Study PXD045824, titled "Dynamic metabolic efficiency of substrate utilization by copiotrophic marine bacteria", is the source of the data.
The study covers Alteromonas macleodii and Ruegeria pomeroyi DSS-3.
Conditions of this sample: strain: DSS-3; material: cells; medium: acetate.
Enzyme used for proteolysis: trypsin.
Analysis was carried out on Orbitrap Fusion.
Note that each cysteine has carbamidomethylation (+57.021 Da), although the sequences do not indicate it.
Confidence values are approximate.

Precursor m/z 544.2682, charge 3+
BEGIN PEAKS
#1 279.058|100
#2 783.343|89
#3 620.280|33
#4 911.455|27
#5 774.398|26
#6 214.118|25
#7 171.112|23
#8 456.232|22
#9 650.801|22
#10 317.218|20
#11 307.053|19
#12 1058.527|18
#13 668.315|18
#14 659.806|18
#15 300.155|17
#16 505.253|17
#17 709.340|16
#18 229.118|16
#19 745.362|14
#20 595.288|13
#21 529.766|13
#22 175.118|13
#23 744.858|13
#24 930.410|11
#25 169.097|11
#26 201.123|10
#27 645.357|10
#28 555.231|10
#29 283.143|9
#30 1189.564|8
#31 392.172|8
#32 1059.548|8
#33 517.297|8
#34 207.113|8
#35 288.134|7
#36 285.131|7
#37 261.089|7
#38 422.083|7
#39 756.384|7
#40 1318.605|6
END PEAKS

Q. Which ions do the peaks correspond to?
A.
ion	m/z
b3	214.12
internal-AVE	300.16
y3	317.22
y8(2+)	456.23
y5	517.30
y9(2+)	529.77
y10(2+)	595.29
y6	645.36
y11-18(2+)	650.80
y11(2+)	659.81
y12(2+)	709.34
y13(2+)	744.86
y13(2+) M+1	745.36
y7-18	756.38
y7	774.40
y8	911.46
y9	1058.53
y10	1189.56
y11	1318.61

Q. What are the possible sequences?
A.
  AAAVEMFHEQAEGLK	very strong, 99%